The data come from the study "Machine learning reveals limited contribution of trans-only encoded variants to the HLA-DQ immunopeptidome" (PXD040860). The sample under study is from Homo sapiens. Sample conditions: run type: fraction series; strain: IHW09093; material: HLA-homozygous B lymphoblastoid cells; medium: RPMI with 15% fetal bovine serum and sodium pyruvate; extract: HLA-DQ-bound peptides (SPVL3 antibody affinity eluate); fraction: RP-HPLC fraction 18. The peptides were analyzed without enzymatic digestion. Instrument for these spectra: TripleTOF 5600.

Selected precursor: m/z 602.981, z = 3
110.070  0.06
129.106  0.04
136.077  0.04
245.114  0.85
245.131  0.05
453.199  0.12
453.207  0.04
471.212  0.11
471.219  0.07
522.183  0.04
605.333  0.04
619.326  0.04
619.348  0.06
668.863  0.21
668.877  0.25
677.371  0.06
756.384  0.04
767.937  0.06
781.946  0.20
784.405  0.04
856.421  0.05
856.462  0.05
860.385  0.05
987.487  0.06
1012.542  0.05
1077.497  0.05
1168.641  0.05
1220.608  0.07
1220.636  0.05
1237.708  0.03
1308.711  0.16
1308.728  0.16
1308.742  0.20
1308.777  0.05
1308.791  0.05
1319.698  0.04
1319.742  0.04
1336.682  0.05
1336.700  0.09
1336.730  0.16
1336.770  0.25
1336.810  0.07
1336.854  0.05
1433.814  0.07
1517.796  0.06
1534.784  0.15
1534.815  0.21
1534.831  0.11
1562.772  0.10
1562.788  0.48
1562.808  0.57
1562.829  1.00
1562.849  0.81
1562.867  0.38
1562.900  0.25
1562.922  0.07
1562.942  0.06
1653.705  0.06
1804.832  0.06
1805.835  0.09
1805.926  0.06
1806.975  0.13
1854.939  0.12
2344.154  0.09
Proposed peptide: LPRSVSSERAPGVPEPE
Match probability: 90%
Other contenders: n/a
Formula: C77H127N23O27; Matched intensity: 37%; Neutral mass: 1805.921 Da
Matched peaks: 1562.829 is b15 | 245.114 is y2 | 668.877 is b13 2+ | 781.946 is b15 2+ | 1308.742 is a13 | 1336.730 is b13 | 453.199 is y4-H2O | 471.212 is y4 | 1534.831 is a15 | 1433.814 is b14 | 1336.682 is y13-NH3 | 1220.636 is b12-NH3 | 1012.542 is b9 | 856.462 is b8 | 619.326 is b12 2+ | 1319.698 is b13-NH3 | 1237.708 is b12